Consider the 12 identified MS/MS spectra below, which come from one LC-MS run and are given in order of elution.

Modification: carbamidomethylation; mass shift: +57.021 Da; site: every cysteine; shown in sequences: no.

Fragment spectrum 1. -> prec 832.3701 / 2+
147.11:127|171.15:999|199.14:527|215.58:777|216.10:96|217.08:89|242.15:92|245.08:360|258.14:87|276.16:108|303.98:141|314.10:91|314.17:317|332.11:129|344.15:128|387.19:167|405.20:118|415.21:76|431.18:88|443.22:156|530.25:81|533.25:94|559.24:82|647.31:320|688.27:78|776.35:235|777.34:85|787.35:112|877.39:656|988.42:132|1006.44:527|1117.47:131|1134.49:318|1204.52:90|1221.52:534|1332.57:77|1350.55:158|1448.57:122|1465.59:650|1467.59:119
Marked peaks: y1 +K 147.11, y2 +E 276.16, y3 +E 405.20, y4 +Q 533.25, y5 +N 647.31, y6 +E 776.35, y7 +T 877.39, y8 +E 1006.44, y9 +Q 1134.49, y10 +S 1221.52, y11 +E 1350.55, y12 +D 1465.59, b2 +VV 199.14, b3 +D 314.17, b4 +E 443.22, b5 +S 530.25, b7 +QE 787.35, y2-H2O 258.14, y3-H2O 387.19, y8-H2O 988.42, y9-NH3 1117.47, y9-NH3^2 559.24, y12-NH3 1448.57, a2 171.15, int SQ 216.10, int ES 217.08, int DE 245.08, int DES 332.11, int VDE 344.15, int VDES 431.18
Candidate sequences:
- VVDESQETENQEEK [0.99]
Mods: none
Formula: C66H106N18O32
Monoisotopic mass: 1662.7221 Da
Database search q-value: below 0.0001

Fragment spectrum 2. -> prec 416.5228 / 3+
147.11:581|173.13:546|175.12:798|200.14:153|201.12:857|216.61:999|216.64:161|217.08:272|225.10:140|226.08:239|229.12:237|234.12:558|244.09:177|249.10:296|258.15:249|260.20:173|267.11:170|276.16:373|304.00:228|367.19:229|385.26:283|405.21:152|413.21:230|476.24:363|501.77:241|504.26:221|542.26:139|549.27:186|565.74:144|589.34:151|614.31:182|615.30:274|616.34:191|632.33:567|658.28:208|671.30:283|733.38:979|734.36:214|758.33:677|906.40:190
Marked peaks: y1 +K 147.11, y3 +HE 413.21, y4 +E 542.26, y5 +E 671.30, y6 +S 758.33, b2 +VE 229.12, y2-H2O 258.15, y9-H2O^2 565.74, a2 201.12
Candidate sequences:
- VENFSEEHEK [0.99]
Mods: none
Formula: C53H78N14O21
Monoisotopic mass: 1246.5466 Da
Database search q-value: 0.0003

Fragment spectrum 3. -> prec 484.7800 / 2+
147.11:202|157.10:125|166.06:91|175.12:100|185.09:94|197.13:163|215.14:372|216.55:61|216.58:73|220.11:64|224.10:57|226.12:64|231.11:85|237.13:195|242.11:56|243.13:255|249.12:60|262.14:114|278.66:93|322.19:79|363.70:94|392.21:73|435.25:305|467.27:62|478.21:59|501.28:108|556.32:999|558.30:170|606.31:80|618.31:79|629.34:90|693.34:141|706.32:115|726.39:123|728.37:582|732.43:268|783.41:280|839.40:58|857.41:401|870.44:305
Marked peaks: y1 +K 147.11, y7 732.43, y8^2 +H 435.25, b2 +VH 237.13
Candidate sequences:
- VHGVSQLTK [0.90]
Mods: none
Formula: C42H73N13O13
Monoisotopic mass: 967.5451 Da
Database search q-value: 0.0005

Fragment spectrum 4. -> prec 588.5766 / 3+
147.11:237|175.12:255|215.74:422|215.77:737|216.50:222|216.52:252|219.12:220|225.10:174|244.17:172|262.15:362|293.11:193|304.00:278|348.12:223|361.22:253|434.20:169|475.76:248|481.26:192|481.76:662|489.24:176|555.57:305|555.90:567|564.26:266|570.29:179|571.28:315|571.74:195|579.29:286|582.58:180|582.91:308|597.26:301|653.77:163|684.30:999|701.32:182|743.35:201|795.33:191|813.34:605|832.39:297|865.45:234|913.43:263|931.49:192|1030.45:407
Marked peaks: y1 +K 147.11, y5 564.26, y6 +H 701.32, y9^2 +YDY 571.74, y6-NH3 684.30, precursor-H2O^3 582.58, precursor-NH3^3 582.91
Candidate sequences:
- QQYSDYDYHSSNEK [0.90]
Mods: none
Formula: C75H102N20O30
Monoisotopic mass: 1762.7071 Da
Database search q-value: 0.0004

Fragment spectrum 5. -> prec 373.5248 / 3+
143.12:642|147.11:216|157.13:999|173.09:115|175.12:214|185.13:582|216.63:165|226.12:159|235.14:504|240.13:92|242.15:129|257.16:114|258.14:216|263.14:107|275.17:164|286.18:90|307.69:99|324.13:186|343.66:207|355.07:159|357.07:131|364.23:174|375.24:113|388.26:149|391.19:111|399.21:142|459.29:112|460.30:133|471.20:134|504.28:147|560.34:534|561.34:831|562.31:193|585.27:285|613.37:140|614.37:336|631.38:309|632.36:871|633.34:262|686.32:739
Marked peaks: y1 +R 175.12, y3 +SH 399.21, y5 +GE 585.27, y6 +T 686.32, y6^2 343.66, a2 143.12, int VTG-H2O 240.13, int VTG 258.14
Candidate sequences:
- GIYVTGESHR [0.90]
Mods: none
Formula: C48H75N15O16
Monoisotopic mass: 1117.5516 Da
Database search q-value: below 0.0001
Apparently also in the isolation window: LATALQK [z=2] - y1 147.11, b2 185.13, y2 275.17, b3 286.18, y3 388.26, y4 459.29, y5 560.34, y6 631.38

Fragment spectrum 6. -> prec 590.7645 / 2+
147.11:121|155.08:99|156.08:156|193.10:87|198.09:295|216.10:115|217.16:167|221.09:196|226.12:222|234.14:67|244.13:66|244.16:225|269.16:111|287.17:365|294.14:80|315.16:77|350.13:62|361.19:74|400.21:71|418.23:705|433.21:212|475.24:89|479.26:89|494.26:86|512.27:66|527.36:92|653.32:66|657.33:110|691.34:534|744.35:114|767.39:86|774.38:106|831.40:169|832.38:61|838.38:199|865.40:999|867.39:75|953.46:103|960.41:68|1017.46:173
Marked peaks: y1 +K 147.11, y2 +M[+15.9949] 294.14, y4 +SL 494.26, y5 +Y 657.33, y6 +S 744.35, y7 +S 831.40, y9 +GE 1017.46, b2 +YG 221.09, b3 +E 350.13, y9-CH4SO 953.46, a2 193.10
Candidate sequences:
- YGESSYSLM[+15.9949]K [0.99]
Mods: oxidation on M9
Formula: C51H77N11O19S
Monoisotopic mass: 1179.5118 Da
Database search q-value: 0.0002
Apparently also in the isolation window: ATAVM[+15.9949]PDGQFK [z=2] - b3 244.13, y4 479.26, y6 691.34, y7 838.38

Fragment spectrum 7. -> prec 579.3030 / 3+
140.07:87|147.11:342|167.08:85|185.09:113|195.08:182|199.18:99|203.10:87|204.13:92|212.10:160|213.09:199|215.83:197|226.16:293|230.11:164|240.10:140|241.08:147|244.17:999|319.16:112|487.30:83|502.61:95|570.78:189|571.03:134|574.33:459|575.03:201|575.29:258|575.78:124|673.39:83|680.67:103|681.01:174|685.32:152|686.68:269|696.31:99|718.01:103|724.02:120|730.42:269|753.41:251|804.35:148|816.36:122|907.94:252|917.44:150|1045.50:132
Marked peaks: y1 +K 147.11, y2 +P 244.17, y4 +SR 487.30, y5 +S 574.33, y6 +V 673.39, y7 +G 730.42, y14^2 753.41, y14^3 502.61, y2-H2O 226.16, b2-H2O 213.09, b7-H2O 804.35, b8-H2O 917.44, b10-H2O 1045.50, a2 203.10
Candidate sequences:
- ETPEHLDLAGVSSRPK [0.90]
Mods: none
Formula: C74H122N22O26
Monoisotopic mass: 1734.8901 Da
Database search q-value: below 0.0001

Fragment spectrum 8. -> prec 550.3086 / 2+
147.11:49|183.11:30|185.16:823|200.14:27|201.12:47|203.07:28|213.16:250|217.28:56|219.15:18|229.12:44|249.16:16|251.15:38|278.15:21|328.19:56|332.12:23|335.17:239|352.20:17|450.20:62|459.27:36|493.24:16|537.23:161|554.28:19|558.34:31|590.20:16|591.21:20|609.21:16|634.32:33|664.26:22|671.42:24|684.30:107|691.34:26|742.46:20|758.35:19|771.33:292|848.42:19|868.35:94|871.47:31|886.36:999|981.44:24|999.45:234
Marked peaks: y4 459.27, y5 +V 558.34, y6 +L 671.42, y7 +A 742.46, b2 +EV 229.12, a2 201.12
Candidate sequences:
- EVEALVGQVR [0.90]
Mods: none
Formula: C47H82N14O16
Monoisotopic mass: 1098.6033 Da
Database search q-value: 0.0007

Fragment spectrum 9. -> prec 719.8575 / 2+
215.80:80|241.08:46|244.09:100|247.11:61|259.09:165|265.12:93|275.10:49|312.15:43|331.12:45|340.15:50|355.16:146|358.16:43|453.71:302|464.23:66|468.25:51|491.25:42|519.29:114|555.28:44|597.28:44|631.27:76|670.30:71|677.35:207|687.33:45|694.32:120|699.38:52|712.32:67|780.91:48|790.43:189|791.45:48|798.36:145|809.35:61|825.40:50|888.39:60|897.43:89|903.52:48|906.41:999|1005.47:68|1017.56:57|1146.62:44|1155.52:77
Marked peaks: y4 491.25, y6 +SV 677.35, y7 +I 790.43, y8 +L 903.52, y9 +N 1017.56, b2-H2O 275.10, b5-H2O 631.27, a2 265.12
Candidate sequences:
- EYENLISVQESK [0.99]
Mods: none
Formula: C62H99N15O24
Monoisotopic mass: 1437.6987 Da
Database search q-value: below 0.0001

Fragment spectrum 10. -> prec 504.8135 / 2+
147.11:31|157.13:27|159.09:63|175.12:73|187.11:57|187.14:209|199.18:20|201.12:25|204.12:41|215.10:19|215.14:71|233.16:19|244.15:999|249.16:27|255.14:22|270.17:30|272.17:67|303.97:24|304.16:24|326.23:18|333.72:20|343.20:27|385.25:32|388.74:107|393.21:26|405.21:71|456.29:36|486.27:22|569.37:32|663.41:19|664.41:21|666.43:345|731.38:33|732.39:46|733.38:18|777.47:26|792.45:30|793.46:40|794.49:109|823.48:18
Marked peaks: y1 +R 175.12, y2 +P 272.17, y3 +L 385.25, y4 +A 456.29, y5 +L 569.37, y6 +P 666.43, y6^2 333.72, y7 +Q 794.49, b2 +TI 215.14, b3 +Q 343.20, y2-NH3 255.14, y7-NH3 777.47, a2 187.14
Candidate sequences:
- TIQPLALPR [0.99]
Mods: none
Formula: C46H81N13O12
Monoisotopic mass: 1007.6128 Da
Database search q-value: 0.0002

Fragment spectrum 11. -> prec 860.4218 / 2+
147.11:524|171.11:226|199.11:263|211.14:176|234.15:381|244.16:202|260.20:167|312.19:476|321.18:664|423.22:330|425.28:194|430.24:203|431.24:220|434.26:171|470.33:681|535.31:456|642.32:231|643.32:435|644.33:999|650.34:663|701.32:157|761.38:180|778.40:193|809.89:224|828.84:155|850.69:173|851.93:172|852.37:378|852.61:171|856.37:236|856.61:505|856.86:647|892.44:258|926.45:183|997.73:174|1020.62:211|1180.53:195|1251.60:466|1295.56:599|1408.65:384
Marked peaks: y1 +K 147.11, y3 +FE 423.22, y9 1180.53, y10 +D 1295.56, y11 +L 1408.65, y12^2 +L 761.38, y13^2 +P 809.89, b2 +TP 199.11, b3 +L 312.19, b4 +L 425.28, b8 926.45, a2 171.11
Candidate sequences:
- TPLLDEQEEEIFEK [0.99]
Mods: none
Formula: C76H118N16O29
Monoisotopic mass: 1718.8251 Da
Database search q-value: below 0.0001

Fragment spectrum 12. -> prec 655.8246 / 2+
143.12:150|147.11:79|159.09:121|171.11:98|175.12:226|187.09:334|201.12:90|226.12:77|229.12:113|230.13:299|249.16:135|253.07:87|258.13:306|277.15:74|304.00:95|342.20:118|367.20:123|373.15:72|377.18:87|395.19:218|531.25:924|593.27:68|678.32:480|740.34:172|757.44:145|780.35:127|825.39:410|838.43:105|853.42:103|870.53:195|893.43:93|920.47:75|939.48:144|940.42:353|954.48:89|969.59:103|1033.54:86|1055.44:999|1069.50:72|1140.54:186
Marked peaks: y1 +R 175.12, y5 593.27, y6 +F 740.34, y7 +L 853.42, y8 +T 954.48, y9 +D 1069.50, y10 +A 1140.54, b2 +AV 171.11, a2 143.12
Candidate sequences:
- AVADTLFEMASR [0.90]
Mods: none
Formula: C56H91N15O19S
Monoisotopic mass: 1309.6336 Da
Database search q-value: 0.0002
Apparently also in the isolation window: AWDDFFPGSDR [z=2] - b2 258.13, b3 373.15, y5 531.25, y6 678.32, y7 825.39, y8 940.42, y9 1055.44

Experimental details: The sample under study is from Bos taurus. Recorded for this sample: material: testes parenchyma. Cleavage enzyme: trypsin. Measured on Q Exactive (HCD).